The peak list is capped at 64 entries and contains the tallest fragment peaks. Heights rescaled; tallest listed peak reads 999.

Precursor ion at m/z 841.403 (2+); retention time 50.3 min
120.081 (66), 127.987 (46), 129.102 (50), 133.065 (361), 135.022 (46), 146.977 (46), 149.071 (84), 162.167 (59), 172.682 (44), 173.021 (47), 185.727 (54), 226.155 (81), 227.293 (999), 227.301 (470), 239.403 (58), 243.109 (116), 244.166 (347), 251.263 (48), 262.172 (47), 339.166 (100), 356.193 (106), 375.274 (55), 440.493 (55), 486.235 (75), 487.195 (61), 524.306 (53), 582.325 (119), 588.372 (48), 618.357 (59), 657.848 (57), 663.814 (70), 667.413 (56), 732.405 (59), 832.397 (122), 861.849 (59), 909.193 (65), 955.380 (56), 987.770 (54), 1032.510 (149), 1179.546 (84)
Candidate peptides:
1. QNLFM[Oxidation]GENQFNVPK	probable, 90%
Theoretical neutral mass: 1680.7930 Da
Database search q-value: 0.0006
Protein's organism: Homo sapiens
Peak assignments: imm(F) 120.081 | y1-18 129.102 | y2-18 226.155 | b2 243.109 | y2 244.166 | b3-17 339.166 | b3 356.193 | b4-17 486.235 | y11(2+) 663.814 | y6 732.405 | precursor-18(2+) 832.397 | y9 1032.510 | y10 1179.546

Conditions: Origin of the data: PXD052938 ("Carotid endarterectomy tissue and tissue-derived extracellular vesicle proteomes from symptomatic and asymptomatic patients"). The biological material was derived from Homo sapiens. Tissue was pulverised and extracted in RIPA buffer. EVs were isolated by collagenase digestion, size exclusion chromatography and density gradient ultracentrifugation. Digestion used the PreOmics iST kit (Lys-C/trypsin). Label-free LC-MS/MS was run on an Orbitrap Exploris 480. The enzyme used for digestion was trypsin. Fragmentation by HCD; spectra measured on Orbitrap Exploris 480.